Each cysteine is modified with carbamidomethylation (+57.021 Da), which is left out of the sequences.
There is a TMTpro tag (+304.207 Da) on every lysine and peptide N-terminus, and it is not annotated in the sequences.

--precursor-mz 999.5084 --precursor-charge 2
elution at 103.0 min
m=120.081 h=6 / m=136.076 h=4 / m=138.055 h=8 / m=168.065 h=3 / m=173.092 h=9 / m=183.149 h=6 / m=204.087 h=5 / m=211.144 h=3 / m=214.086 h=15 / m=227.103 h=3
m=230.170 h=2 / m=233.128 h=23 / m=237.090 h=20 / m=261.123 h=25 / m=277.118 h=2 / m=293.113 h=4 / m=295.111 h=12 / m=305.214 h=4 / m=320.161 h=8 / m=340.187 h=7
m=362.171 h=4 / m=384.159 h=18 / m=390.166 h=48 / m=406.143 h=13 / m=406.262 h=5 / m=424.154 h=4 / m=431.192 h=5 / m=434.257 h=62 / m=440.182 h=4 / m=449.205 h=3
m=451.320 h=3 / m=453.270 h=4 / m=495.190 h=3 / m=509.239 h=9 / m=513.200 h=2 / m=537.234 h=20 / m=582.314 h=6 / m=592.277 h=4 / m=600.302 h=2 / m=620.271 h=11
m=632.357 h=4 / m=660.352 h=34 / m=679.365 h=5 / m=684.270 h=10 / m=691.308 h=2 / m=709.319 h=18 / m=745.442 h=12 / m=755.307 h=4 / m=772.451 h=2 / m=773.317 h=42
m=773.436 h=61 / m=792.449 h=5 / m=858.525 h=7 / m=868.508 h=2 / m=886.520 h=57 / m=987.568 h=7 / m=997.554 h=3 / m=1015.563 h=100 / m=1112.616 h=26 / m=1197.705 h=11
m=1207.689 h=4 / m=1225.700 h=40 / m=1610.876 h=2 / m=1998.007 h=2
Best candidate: EPELLEPIPYEFM(ox)A
Estimated probability: 99%
Modifications: oxidation on M13
Formula: C87[13C]7H141N15[15N]2O28S
Precursor error: -0.3 ppm
Matched intensity: 91%
Bonds covered: 10 of 13
Stretches of unproven order: P2-E3, P9-Y10, M13-A14
Peak labels:
120.08	imm F
136.08	imm Y
173.09	y2-CH4SO
183.15	int(PI-CO)
211.14	int(PI)
227.10	int(PE)
233.13	int(PY-CO)
237.09	y2
261.12	int(PY)
277.12	int(EF)
293.11	int(YE)
295.11	int(FM(ox))
305.21	whole tag
320.16	y3-CH4SO
340.19	int(PEL)
384.16	y3
390.17	int(PYE)
406.14	int(EFM(ox)-H2O)
406.26	a1
424.15	int(EFM(ox))
434.26	b1
440.18	int(YEF)
449.21	y4-CH4SO
453.27	int(PELL)
495.19	y4-H2O
513.20	y4
537.23	int(PYEF)
582.31	int(PELLE)
600.30	int(PIPYE)
632.36	a3
660.35	b3
679.37	int(PELLEP)
684.27	int(PYEFM(ox))
709.32	y6-CH4SO
745.44	a4
755.31	y6-H2O
773.32	y6
773.44	b4
858.53	a5
868.51	b5-H2O
886.52	b5
987.57	a6
997.55	b6-H2O
1015.56	b6
1112.62	b7
1197.71	a8
1207.69	b8-H2O
1225.70	b8
1998.01	prec

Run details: The biological material was derived from Rattus norvegicus. Conditions of this sample: material: hippocampus; time: aged (70 weeks old at start); tmt mix: ethanol gavage and water gavage rats; fraction: 12. Digestion of the proteins employed trypsin. Spectra were acquired on Q Exactive HF.